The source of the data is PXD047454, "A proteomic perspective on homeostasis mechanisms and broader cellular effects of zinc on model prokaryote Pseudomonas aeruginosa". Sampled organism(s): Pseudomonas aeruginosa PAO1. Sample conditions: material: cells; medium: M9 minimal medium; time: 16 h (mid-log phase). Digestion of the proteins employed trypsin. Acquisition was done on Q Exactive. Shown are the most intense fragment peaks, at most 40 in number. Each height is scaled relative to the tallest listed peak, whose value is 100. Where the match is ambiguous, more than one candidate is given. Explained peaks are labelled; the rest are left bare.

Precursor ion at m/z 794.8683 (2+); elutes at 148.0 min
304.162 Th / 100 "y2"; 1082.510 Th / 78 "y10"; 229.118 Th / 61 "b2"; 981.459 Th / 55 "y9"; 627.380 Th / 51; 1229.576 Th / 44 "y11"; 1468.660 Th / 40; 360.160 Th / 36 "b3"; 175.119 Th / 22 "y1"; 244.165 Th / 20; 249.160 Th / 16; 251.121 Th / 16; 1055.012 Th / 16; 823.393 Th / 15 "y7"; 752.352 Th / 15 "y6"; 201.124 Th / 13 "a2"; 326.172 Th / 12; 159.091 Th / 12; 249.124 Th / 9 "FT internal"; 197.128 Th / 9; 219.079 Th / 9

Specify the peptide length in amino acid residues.
Residue count: 14.

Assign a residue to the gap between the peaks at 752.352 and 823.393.
The peaks are 71.041 apart, matching alanine (A) with residue mass 71.037.

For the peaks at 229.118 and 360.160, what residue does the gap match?
The spacing of 131.042 matches methionine (M), whose residue mass is 131.040.

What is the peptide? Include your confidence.
IDMFTGTASFVDER
Reliability: 99%
Also possible: none

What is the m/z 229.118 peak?
m/z 229.118 corresponds to b2, i.e. the first 2 residues (ID), charge 1+.

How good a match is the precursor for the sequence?
The mass error is -1.2 ppm, as the calculated m/z is 794.8692.

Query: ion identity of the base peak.
The ion y2 gives the peak at m/z 304.162; it corresponds to the last 2 residues (ER), charge 1+.

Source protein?
Soluble pyridine nucleotide transhydrogenase (sthA, P57112), residues 109 to 122.